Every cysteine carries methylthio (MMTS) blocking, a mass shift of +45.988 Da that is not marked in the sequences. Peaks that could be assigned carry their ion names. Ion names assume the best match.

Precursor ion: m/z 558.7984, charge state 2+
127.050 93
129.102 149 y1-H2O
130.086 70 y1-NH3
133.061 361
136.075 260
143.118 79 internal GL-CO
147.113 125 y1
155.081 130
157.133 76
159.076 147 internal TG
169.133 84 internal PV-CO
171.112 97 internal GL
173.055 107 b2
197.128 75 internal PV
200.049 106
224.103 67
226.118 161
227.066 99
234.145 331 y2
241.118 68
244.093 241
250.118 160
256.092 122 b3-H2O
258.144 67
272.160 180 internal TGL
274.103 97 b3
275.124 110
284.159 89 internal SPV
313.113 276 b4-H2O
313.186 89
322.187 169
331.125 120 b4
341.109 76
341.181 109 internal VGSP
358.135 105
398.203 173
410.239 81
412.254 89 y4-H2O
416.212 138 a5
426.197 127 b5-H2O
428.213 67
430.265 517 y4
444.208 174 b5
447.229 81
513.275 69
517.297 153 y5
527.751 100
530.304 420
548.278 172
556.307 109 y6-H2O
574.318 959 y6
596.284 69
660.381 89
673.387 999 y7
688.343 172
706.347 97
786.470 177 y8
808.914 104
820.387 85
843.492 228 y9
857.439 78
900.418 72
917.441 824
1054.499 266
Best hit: GDTGLVGSPVSK [confident]
Modified residues: none | Elemental formula: C47H81N13O18 | Precursor mass error: -0.0 ppm | Matched intensity: 52% | Cleavages seen: 9 of 11 | Source protein: UDENN domain-containing protein (AXG93_763s1430, A0A176WPT7) | Residues: 176-187 | Taxon: Marchantia polymorpha | Neutral mass: 1115.582 Da

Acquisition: Species sampled: Marchantia polymorpha. Digestion: trypsin. The measurements used Orbitrap Exploris 480 as the mass spectrometer and HCD for fragmentation.